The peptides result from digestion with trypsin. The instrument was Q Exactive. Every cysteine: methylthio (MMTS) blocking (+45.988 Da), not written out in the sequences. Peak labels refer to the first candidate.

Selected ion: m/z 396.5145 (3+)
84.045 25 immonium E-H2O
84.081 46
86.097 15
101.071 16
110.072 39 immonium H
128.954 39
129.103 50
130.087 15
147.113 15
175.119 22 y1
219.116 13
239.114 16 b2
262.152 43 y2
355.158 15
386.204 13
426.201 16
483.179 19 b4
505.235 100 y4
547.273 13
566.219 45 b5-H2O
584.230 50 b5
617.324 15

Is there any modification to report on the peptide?
Nope.

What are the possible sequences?
HTEDTVNESR
Probability correct: 99%

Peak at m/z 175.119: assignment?
You are looking at y1 at m/z 175.119, which corresponds to the last residue (R), charge 1+.